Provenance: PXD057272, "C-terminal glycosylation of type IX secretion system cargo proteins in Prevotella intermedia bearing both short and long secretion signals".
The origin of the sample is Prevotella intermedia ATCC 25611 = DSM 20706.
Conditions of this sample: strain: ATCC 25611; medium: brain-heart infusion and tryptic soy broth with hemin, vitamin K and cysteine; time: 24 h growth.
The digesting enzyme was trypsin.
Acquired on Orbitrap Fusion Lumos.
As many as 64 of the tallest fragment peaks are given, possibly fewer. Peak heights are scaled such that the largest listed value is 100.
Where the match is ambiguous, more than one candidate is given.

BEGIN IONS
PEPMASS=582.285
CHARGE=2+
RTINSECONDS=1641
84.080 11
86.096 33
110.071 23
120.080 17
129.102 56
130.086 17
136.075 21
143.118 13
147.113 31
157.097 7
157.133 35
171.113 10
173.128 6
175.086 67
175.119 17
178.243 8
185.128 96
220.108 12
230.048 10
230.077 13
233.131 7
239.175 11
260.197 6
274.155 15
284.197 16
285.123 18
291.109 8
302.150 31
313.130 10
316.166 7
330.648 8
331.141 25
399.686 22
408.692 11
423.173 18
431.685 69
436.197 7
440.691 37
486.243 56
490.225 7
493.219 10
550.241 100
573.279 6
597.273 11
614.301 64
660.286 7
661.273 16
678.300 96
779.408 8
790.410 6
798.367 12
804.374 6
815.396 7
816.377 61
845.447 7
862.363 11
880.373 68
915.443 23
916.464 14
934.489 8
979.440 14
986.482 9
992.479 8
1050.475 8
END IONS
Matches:
#1 LAVW[Oxidation]QGGNM[Oxidation]R	90%
Modified residues: oxidation on W4 and oxidation on M9
Chemical formula: C49H78N16O15S
Theoretical neutral mass: 1162.5553 Da
Intensity explained: 60%
Ion assignments: y1 at 175.12, y3 at 436.20, y4 at 493.22, y5 at 550.24, y6 at 678.30, y7 at 880.37, y7²⁺ at 440.69, y8 at 979.44, y8²⁺ at 490.23, y9 at 1050.48, b2 at 185.13, b3 at 284.20, y5-CH4SO at 486.24, y6-CH4SO at 614.30, y6-NH3 at 661.27, y6-NH3²⁺ at 331.14, y7-CH4SO at 816.38, y7-CH4SO²⁺ at 408.69, y8-CH4SO at 915.44, y9-CH4SO at 986.48, a2 at 157.13, p-H2O²⁺ at 573.28, internal-AV-CO at 143.12, internal-AV at 171.11, internal-VW[Oxidation]-CO at 274.16, internal-VW[Oxidation] at 302.15, immonium L/I at 86.10